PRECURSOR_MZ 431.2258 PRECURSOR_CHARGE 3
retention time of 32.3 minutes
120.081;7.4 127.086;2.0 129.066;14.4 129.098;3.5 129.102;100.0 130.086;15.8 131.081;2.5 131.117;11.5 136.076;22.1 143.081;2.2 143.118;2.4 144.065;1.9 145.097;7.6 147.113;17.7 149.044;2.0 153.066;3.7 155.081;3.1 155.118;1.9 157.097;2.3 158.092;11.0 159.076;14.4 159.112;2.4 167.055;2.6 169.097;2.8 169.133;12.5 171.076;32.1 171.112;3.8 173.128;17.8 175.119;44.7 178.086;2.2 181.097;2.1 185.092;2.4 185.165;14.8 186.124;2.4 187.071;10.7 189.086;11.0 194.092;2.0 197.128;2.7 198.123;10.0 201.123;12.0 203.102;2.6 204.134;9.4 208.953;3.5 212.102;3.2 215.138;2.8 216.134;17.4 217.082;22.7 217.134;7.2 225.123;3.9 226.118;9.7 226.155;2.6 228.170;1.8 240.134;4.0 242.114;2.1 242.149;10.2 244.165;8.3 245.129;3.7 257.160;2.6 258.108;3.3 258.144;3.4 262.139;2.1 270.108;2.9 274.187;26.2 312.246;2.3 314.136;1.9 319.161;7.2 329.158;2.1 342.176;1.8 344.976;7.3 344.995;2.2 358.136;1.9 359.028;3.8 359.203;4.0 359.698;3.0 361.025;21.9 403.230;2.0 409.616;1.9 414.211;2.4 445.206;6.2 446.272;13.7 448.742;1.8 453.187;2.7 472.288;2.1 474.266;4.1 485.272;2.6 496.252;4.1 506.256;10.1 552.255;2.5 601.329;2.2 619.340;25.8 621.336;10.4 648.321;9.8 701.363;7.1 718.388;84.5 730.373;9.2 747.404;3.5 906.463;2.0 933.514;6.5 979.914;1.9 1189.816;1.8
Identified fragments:
- 175.119: y1
- 274.187: y2
- 403.230: y3
- 474.266: y4
- 621.336: y5
- 718.388: y6
- 359.698: y6(2+)
- 933.514: y8
- 359.203: y10(3+)
- 217.082: b2
- 158.092: y1-17
- 257.160: y2-17
- 701.363: y6-17
- 270.108: b3-18
- 189.086: a2
- 258.108: DAA internal
- 445.206: PFAE internal
- 120.081: Imm-F
Top candidate: TDAASKPFAEVR
ID confidence: confident
Modified residues: none; Protein: Peptidyl-prolyl cis-trans isomerase G (Ppig, A2AR02); Protein positions: 159-170; Precursor neutral mass: 1290.656 Da; Order not fixed by the main ion series: T1-D2, S5-K6

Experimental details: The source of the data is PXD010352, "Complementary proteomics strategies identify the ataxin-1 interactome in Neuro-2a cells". The material is from Mus musculus. Conditions of this sample: strain: Neuro-2a; material: cell lysate pulldown; genotype: GFP-ataxin-1[85Q] expression; treatment: arsenite; dose: 300 uM; time: 1 h arsenite after 24 h transfection; extract: GFP-trap pulldown. enzyme=trypsin. The experiment used Q Exactive as its mass spectrometer.